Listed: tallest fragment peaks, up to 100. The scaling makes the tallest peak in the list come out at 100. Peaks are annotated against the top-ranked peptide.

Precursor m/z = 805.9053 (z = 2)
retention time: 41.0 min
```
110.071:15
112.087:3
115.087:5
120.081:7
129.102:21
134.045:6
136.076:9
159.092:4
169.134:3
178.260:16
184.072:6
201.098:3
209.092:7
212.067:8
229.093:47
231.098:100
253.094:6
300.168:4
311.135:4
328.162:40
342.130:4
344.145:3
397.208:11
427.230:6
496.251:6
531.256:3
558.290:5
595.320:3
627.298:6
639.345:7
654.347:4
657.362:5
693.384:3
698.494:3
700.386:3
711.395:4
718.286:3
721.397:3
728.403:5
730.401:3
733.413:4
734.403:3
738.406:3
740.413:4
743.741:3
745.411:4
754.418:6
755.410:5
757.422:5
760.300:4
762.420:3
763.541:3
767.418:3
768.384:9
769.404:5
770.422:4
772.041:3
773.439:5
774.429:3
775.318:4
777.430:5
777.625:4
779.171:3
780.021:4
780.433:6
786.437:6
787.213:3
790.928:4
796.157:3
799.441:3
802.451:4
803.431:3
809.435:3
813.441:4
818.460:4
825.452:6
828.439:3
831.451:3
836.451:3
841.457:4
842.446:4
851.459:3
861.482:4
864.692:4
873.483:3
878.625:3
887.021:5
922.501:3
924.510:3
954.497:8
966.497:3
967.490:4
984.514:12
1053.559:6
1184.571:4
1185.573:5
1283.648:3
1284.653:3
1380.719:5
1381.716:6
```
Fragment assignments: 134.045 -> y1+ | 231.098 -> y2+ | 627.298 -> y6+ | 1184.571 -> y11+ | 1283.648 -> y12+ | 229.093 -> b2+ | 328.162 -> b3+ | 427.230 -> b4+ | 984.514 -> b9+ | 1380.719 -> b13+ | 342.130 -> y3-H2O+ | 212.067 -> b2-NH3+ | 311.135 -> b3-NH3+ | 496.251 -> b5-H2O+ | 595.320 -> b6-H2O+ | 966.497 -> b9-H2O+ | 967.490 -> b9-NH3+ | 201.098 -> a2+ | 300.168 -> a3+ | 397.208 -> int EPVA | 1185.573 -> y11+ 13C | 1284.653 -> y12+ 13C | 1381.716 -> b13+ 13C
Best candidate: NNVVSVNKEPVAEPD
Probability: 90%
Modified residues: none
Molecular formula: C68H111N19O26
Theoretical neutral mass: 1609.7948 Da
Explained intensity: 44%
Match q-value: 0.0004
Species: Homo sapiens
Observed mass: 1609.796 Da
Order taken from the database: S5-E9, P10-E13

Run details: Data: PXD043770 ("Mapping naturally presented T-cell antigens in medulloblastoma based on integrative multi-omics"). Sample source (organism): Homo sapiens. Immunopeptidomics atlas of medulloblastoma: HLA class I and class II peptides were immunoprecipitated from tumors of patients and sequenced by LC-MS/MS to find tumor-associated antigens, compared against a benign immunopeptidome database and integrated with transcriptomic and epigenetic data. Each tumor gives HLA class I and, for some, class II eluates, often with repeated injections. Sample details: material: brain tumor tissue; clinical group: medulloblastoma; extract: HLA class II immunoprecipitation (Tü39 and L243). The analysis was done without digesting the sample with a protease. MS2 spectra: HCD, acquired on Orbitrap Fusion Lumos.